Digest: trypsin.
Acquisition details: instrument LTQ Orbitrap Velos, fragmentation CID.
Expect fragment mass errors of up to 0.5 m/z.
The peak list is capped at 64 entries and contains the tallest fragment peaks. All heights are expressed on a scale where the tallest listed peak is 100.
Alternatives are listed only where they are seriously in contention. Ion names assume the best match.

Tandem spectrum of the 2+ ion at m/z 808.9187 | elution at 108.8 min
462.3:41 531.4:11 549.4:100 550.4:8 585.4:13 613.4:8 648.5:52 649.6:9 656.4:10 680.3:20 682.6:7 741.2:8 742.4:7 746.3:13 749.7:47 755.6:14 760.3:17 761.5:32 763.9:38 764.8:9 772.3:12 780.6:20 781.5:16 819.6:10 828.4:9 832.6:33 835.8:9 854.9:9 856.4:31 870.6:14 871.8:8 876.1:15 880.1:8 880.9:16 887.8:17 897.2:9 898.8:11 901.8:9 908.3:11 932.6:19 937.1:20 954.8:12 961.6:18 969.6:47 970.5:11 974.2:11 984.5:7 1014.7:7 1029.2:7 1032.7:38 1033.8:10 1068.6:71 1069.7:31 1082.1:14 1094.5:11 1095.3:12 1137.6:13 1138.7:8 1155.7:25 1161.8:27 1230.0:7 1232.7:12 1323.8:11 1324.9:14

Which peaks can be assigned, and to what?
462.3: y_3, 549.4: y_4, 648.5: y_5, 761.5: y_6, 832.6: y_7, 961.6: y_8, 1032.7: y_9, 1161.8: y_10, 1232.7: y_11, 585.4: b_6, 656.4: b_7, 856.4: b_9, 969.6: b_10, 1068.6: b_11, 1155.7: b_12, 531.4: y_4-H2O, 1014.7: y_9-H2O, 1137.6: b_12-H2O, 1323.8: b_13-H2O, 550.4: y_4 isotope, 649.6: y_5 isotope, 970.5: b_10 isotope, 1033.8: y_9 isotope, 1069.7: b_11 isotope, 1138.7: b_12-H2O isotope

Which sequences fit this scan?
VADVAEAEALVSWTR
P(correct): 0.99